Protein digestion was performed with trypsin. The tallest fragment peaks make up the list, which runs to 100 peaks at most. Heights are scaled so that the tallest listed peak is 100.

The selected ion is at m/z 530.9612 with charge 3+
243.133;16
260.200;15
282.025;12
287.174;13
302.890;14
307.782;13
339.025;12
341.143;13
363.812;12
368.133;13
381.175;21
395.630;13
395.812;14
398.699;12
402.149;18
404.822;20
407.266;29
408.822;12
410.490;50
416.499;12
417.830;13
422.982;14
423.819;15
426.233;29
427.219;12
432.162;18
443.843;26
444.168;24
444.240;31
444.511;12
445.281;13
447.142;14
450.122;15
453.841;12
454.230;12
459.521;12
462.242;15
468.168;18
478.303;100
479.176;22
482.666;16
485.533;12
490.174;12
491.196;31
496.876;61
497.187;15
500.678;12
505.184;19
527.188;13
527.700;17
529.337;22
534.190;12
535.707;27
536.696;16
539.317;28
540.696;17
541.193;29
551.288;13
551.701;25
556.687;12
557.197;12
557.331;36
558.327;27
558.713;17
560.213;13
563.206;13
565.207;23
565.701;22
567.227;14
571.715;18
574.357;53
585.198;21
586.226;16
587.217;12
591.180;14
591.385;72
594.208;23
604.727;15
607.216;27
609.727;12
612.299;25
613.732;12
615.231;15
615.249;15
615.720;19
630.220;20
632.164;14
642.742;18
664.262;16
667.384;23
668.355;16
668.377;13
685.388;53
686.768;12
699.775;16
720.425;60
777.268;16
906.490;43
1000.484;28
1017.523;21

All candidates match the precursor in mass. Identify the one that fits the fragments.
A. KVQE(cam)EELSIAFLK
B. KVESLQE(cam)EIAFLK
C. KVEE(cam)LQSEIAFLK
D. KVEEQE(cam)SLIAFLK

B
Matching b and y ions: 5 for A, 10 for B, 6 for C and 5 for D.

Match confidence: 85%
Labelled peaks: 260.20 -> y2+; 407.27 -> y3+; 426.23 -> b4-H2O+; 427.22 -> b4-NH3+; 444.24 -> b4+; 445.28 -> IAFL internal; 478.30 -> y4+; 529.34 -> a5+; 539.32 -> b5-H2O+; 557.33 -> b5+; 574.36 -> y5-NH3+; 591.39 -> y5+; 667.38 -> b6-H2O+; 668.36 -> b6-NH3+; 685.39 -> b6+; 720.43 -> y6+; 906.49 -> y7+; 1000.48 -> b8+; 1017.52 -> y8-NH3+